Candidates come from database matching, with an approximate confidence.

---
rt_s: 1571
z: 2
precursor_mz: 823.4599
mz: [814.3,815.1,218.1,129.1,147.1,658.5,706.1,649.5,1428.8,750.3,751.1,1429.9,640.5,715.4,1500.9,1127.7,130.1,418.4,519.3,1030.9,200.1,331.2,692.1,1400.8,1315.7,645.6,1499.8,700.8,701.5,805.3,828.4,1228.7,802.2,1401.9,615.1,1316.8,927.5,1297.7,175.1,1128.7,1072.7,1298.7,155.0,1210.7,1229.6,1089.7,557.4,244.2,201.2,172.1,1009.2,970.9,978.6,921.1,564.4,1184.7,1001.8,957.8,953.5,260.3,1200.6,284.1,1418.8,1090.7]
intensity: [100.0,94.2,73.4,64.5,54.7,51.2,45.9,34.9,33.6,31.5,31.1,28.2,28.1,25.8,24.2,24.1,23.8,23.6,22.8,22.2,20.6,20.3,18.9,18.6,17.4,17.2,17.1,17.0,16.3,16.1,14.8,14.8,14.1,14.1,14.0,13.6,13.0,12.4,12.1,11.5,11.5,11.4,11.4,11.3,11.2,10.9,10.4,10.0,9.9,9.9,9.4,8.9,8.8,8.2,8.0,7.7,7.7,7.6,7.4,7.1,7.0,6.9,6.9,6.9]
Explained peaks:
| m/z | ion |
|---|---|
| 147.1 | y1 +K |
| 218.1 | y2 +A |
| 331.2 | y3 +L |
| 418.4 | y4 +S |
| 519.3 | y5 +T |
| 1089.7 | y10 |
| 645.6 | y12++ +AE |
| 1418.8 | y13 +E |
| 557.4 | b5 |
| 828.4 | b7 +RD |
| 927.5 | b8 +V |
| 1127.7 | b10 +SL |
| 564.4 | b10++ |
| 1228.7 | b11 +T |
| 615.1 | b11++ |
| 1315.7 | b12 +S |
| 658.5 | b12++ |
| 1428.8 | b13 +L |
| 1499.8 | b14 +A |
| 750.3 | b14++ |
| 129.1 | y1-H2O |
| 1210.7 | b11-H2O |
| 1297.7 | b12-H2O |
| 200.1 | a2 or y2-H2O |
| 1400.8 | y13-H2O or a13 |
| 814.3 | precursor-H2O++ |
| 1090.7 | y10 isotope |
| 1128.7 | b10 isotope |
| 1229.6 | b11 isotope |
| 1316.8 | b12 isotope |
| 1429.9 | b13 isotope |
What it could be: {"VKEAERDVSLTSLAK": "99%"}
Modifications: none | Chemical formula: C70H124N20O25 | Precursor error: +0.4 ppm | Intensity explained: 57% | Bond coverage: 10 of 14 | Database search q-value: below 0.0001 | Protein match: Gem-associated protein 4 (GEMIN4, P57678) | Order not shown by the fragments: V1-K2, A4-E5, R6-D7, S9-L10

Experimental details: Source organism: Homo sapiens. Recorded for this sample: strain: HEK; material: cell lysate; extract: GFP-Trap immunoprecipitation, on-bead trypsin/LysC digest; time: 2 days after transfection. Proteolysis was carried out with trypsin. Precursors were fragmented using HCD; instrument: Orbitrap Fusion. The fragment scans are low resolution (about ±0.5 m/z).